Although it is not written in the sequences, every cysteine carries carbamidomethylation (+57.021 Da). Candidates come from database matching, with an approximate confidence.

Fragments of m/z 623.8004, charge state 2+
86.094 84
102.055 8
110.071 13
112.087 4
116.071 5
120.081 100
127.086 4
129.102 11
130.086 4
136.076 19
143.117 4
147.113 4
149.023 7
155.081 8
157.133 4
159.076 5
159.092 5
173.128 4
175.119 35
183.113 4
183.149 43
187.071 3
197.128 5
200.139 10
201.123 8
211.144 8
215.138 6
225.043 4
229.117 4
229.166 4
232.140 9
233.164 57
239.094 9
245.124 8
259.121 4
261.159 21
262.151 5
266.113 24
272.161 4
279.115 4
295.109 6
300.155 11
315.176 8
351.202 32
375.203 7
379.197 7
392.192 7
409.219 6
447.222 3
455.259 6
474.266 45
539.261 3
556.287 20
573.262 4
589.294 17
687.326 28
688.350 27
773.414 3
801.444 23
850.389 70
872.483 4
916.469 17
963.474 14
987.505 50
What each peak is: 175.119 y_1 +R, 262.151 y_2 +S, 409.219 y_3 +F, 556.287 y_4 +F, 687.326 y_5 +M, 850.389 y_6 +Y, 963.474 y_7 +I, 187.071 b_2 +EG, 245.124 y_2-NH3, 392.192 y_3-NH3, 539.261 y_4-NH3, 266.113 b_3-H2O, 379.197 b_4-H2O, 102.055 a_1, 159.076 a_2, 127.086 int. GP-CO, 155.081 int. GP, 183.149 int. PI-CO, 211.144 int. PI, 279.115 int. MF, 295.109 int. YM, 112.087 imm R-NH3, 120.081 imm F, 136.076 imm Y
What it could be:
* EGPIYMFFSR (confidence 0.99)
Modified residues: none; Elemental formula: C59H83N13O15S; Calculated mass: 1245.5852 Da; Precursor error: +0.8 ppm; Taxon: Schistosoma mansoni; Order not shown by the fragments: E1-G2
Likely also present: FLADLVDGLER [z=2] - 261.159 b_2, 447.222 b_4, 474.266 y_4, 589.294 y_5, 801.444 y_7, 916.469 y_8, 987.505 y_9

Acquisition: This one is from Schistosoma mansoni. Experimental condition: material: male posterior third (back end); time: adult, 45 days after mouse infection; sex: male. Cleaved with trypsin.